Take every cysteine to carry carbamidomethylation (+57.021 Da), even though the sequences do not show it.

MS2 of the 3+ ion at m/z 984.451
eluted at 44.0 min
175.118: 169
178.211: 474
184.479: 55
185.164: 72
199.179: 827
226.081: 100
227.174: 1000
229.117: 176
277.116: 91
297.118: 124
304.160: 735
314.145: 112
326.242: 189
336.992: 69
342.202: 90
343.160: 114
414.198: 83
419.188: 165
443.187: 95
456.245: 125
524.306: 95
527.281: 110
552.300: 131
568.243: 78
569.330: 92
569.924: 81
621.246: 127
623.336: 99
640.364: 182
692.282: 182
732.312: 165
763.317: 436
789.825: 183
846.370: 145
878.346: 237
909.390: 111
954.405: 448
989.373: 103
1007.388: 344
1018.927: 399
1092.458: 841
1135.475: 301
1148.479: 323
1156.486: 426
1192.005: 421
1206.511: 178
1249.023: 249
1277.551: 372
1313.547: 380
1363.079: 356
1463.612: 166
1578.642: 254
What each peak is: {"175.118": "y1 +R", "304.160": "y2 +E", "419.188": "y3 +D", "621.246": "y5 +SD", "692.282": "y6 +A", "763.317": "y7 +A", "878.346": "y8 +D", "1007.388": "y9 +E", "1135.475": "y10 +K", "568.243": "y10++", "1206.511": "y11 +A", "1277.551": "y12 +A", "1463.612": "y14 +AD", "732.312": "y14++", "1578.642": "y15 +D", "789.825": "y15++", "846.370": "y16++ +I", "954.405": "y18++ +SE", "1018.927": "y19++ +E", "1092.458": "y20++ +F", "1156.486": "y21++ +Q", "1192.005": "y22++ +A", "1249.023": "y23++ +N", "1313.547": "y24++ +E", "1363.079": "y25++ +V", "227.174": "b2 +IL", "326.242": "b3 +V", "569.330": "b5 +EN", "640.364": "b6 +A", "989.373": "y9-H2O", "552.300": "b5-NH3", "623.336": "b6-NH3", "199.179": "a2", "229.117": "internal-VE", "277.116": "internal-FE", "314.145": "internal-NAQ", "342.202": "internal-LVE", "343.160": "internal-VEN", "414.198": "internal-VENA", "443.187": "internal-ENAQ", "456.245": "internal-LVEN"}
Candidate: ILVENAQFESEIDADAAKEDAASDDER
Conf.: very strong
Modified residues: none
Chemical formula: C122H191N33O52
Monoisotopic mass: 2950.3316 Da
Matched intensity: 87%
Backbone bonds with an ion: 22 of 26
Organism: Mycolicibacterium smegmatis
Order taken from the database: S10-E11, A14-D15, S23-D24

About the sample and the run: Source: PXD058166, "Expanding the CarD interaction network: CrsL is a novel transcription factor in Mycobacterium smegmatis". The sample analysed here came from Mycolicibacterium smegmatis. Experimental condition: material: cells; genotype: CarD-FLAG; treatment: anhydrotetracycline induction; dose: 1 ng/mL anhydrotetracycline; time: stationary phase (24 h); medium: Middlebrook 7H9 with 0.2% glycerol and 0.05% Tween 80; extract: anti-FLAG immunoprecipitation eluate. The peptides come from proteins digested with trypsin. Fragmentation by HCD; spectra measured on Orbitrap Fusion Lumos.